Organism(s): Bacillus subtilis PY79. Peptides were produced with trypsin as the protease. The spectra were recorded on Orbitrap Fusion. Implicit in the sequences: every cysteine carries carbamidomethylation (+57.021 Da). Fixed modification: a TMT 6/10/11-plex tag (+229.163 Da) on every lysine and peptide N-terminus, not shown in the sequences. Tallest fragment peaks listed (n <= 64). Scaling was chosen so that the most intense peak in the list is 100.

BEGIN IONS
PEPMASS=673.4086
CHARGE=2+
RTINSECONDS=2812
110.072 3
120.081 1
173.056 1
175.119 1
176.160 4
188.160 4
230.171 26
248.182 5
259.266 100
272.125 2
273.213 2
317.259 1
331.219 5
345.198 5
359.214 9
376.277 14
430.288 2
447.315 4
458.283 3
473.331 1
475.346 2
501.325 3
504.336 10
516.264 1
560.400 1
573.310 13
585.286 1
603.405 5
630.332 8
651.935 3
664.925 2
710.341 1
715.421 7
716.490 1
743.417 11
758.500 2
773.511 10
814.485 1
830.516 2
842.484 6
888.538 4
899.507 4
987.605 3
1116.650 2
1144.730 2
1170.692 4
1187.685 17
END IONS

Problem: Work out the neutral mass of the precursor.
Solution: 1344.803 Da [(m/z − 1.00728) × 2].

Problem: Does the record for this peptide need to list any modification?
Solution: No modifications to list.

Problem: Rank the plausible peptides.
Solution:
1. EVDGLVGAK, confident

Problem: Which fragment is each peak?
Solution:
- y1, 376.277
- y2, 447.315
- y3, 504.336
- y4, 603.405
- y5, 716.490
- y6, 773.511
- y7, 888.538
- y8, 987.605
- b1, 359.214
- b2, 458.283
- b3, 573.310
- b4, 630.332
- b5, 743.417
- b6, 842.484
- b7, 899.507
- a1, 331.219
- a2, 430.288
- a5, 715.421
- a6, 814.485
- int(VDG), 272.125
- whole tag, 230.171

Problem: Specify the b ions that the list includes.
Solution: b1, b2, b3, b4, b5, b6 and b7.

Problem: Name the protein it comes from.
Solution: Spore cortex-lytic enzyme (sleB, P50739), residues 84 to 92.